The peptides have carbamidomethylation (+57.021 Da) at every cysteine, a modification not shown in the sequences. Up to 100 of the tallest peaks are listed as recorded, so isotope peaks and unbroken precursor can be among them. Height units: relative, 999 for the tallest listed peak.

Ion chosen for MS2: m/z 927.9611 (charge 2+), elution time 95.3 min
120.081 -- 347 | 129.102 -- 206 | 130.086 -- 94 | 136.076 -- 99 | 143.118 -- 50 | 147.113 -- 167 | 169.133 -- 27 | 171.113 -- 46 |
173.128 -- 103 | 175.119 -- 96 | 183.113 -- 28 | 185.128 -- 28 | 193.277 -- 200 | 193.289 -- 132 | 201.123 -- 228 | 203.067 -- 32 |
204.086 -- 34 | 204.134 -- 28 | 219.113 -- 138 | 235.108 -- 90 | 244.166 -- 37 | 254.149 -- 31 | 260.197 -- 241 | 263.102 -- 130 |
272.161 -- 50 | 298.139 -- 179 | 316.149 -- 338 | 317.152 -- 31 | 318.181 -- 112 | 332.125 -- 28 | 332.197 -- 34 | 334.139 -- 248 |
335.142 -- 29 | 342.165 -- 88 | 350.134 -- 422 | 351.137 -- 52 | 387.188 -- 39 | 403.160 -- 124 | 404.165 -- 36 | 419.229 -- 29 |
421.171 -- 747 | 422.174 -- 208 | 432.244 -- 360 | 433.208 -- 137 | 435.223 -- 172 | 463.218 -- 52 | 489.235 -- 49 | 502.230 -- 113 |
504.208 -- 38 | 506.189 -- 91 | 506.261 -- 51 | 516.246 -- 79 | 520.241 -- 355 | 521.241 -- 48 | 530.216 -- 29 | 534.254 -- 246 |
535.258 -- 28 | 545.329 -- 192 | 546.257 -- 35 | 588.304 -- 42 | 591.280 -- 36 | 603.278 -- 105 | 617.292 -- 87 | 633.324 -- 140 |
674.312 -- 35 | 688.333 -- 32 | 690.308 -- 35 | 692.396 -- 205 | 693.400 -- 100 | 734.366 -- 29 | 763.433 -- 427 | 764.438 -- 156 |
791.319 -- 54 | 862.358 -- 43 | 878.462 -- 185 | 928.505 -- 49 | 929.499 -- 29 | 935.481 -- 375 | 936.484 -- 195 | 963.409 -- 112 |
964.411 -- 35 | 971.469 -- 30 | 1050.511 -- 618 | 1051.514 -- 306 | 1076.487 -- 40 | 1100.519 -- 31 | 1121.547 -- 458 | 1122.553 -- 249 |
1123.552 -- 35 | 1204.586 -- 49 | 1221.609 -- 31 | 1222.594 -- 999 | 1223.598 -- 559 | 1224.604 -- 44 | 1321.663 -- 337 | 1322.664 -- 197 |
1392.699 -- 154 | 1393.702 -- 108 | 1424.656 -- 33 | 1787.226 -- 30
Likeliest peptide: ISDFAVTADGN[+0.9840]AFIGDIK
Chance of being right: 99%
Modified residues: deamidation on N11 | Monoisotopic mass: 1853.9047 Da | Precursor mass error: +1.6 ppm | Intensity explained: 82% | Bonds covered: 15 of 17 | Species: Homo sapiens | Neutral mass: 1853.908 Da | Order not shown by the fragments: I1-S2, G15-D16
Marked peaks:
ion	m/z
Imm-F	120.08
y(1)-H2O	129.10
y(1)-NH3	130.09
AV-CO internal	143.12
y(1)	147.11
AV internal	171.11
a(2)	173.13
b(2)-H2O	183.11
b(2)	201.12
SD internal	203.07
FA internal	219.11
DF-CO internal	235.11
AVT-H2O internal	254.15
y(2)	260.20
DF internal	263.10
AVT internal	272.16
b(3)-H2O	298.14
b(3)	316.15
b(3) isotope	317.15
FAV internal	318.18
SDF-H2O internal	332.13
AFI internal	332.20
DFA internal	334.14
DFA internal isotope	335.14
SDF internal	350.13
SDF internal isotope	351.14
VTAD internal	387.19
FAVT internal	419.23
SDFA internal	421.17
SDFA internal isotope	422.17
y(4)	432.24
DFAV internal	433.21
a(4)	435.22
b(4)	463.22
a(5)	506.26
b(5)-H2O	516.25
b(5)	534.25
b(5) isotope	535.26
y(5)	545.33
b(6)	633.32
y(14)-NH3++	688.33
y(6)	692.40
y(6) isotope	693.40
b(7)	734.37
y(7)	763.43
y(7) isotope	764.44
y(8)	878.46
y(9)	935.48
y(9) isotope	936.48
y(10)	1050.51
y(10) isotope	1051.51
y(11)	1121.55
y(11) isotope	1122.55
y(11) 2nd isotope	1123.55
y(12)-H2O	1204.59
y(12)	1222.59
y(12) isotope	1223.60
y(12) 2nd isotope	1224.60
y(13)	1321.66
y(13) isotope	1322.66
y(14)	1392.70
y(14) isotope	1393.70

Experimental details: Sample source (organism): Homo sapiens. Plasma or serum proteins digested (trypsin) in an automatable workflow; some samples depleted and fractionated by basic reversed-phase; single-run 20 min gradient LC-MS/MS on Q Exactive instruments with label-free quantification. Recorded for this sample: extract: depleted plasma, basic reversed-phase peptide fraction; fraction: 7. Fragmentation technique: HCD.